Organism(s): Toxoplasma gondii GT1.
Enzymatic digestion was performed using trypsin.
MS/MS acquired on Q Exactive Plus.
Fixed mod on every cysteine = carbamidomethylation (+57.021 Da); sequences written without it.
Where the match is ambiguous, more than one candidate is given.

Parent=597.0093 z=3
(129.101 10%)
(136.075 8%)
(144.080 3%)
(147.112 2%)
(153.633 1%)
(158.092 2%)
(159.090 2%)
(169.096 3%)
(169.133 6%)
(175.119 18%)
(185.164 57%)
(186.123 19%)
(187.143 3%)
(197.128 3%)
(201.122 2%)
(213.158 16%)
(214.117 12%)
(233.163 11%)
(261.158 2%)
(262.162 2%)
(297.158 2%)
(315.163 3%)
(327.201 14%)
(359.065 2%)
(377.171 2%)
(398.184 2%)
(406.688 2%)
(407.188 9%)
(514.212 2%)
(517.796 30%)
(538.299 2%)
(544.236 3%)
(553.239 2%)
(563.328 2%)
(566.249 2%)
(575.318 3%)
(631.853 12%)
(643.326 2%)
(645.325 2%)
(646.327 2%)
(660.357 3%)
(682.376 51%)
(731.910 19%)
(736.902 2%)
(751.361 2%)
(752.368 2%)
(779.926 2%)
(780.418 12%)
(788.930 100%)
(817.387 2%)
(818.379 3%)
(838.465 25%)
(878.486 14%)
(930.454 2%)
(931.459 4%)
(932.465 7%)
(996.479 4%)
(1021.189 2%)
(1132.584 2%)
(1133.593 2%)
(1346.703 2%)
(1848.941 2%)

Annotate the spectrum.
ion	m/z
y_1 +R	175.12
y_4 +FQI	563.33
y_7 +PFA	878.49
y_8^2 +R	517.80
y_10^2 +ID	631.85
y_11^2 +T	682.38
y_12^2 +V	731.91
y_13^2 +N	788.93
y_14^2 +V	838.47
b_2 +IV	213.16
b_3 +N	327.20
y_1-17	158.09
y_9-17	1132.58
y_13-18^2	779.93
y_13-17^2	780.42
a_2	185.16
VN-28 internal	186.12
VT internal	201.12
VN internal	214.12
NVT-18 internal	297.16
NVT internal	315.16
y_9-17+i	1133.59

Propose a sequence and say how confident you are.
IVNVTIDRPFAFQIR [very strong]

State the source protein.
Serpin (Serine proteinase inhibitor) superfamily protein (TGGT1_246130, S7V152), residues 390 to 404.

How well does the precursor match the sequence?
From the calculated m/z, 597.0088, an error of +0.8 ppm follows.

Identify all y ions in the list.
y1, y4, y7, y8, y10, y11, y12, y13 and y14.

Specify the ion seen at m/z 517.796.
That's y_8^2 at m/z 517.796, in other words the last 8 residues (RPFAFQIR), charge 2+.